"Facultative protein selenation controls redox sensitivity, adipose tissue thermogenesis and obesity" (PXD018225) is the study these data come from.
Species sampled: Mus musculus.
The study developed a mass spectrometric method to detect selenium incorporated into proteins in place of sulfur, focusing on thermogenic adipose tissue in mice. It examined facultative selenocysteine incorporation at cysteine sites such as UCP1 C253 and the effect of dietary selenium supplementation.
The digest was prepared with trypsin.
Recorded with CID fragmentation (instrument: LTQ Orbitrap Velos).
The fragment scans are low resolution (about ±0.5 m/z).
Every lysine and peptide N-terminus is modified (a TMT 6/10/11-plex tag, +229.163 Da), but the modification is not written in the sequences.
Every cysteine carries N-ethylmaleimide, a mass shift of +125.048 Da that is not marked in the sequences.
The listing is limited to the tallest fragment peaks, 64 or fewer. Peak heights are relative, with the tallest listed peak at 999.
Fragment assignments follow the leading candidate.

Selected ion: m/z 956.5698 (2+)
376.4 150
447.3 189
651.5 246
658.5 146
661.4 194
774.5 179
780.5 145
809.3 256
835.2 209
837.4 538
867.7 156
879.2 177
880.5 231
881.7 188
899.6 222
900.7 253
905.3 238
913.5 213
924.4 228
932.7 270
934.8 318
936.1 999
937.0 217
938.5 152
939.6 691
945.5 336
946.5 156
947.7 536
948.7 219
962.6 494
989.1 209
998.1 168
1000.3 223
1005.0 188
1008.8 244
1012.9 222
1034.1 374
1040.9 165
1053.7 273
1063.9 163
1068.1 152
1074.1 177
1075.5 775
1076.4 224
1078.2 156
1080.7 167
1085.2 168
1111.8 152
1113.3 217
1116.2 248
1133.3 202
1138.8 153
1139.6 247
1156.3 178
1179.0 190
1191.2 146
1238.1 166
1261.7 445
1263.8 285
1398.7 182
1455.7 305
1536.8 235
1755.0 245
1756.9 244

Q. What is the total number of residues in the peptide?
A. Residues: 13.

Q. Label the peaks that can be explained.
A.
447.3 y2
661.4 y4
774.5 y5
837.4 b5
945.5 y7-17
946.5 y7-17 13C
947.7 precursor-18^2
962.6 y7
1075.5 y8
1076.4 y8 13C
1261.7 y9
1398.7 y10
1455.7 y11
1536.8 b12

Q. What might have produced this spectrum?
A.
- NLGHWLGMITLAK: very strong, 99%

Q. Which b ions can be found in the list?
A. b5 and b12.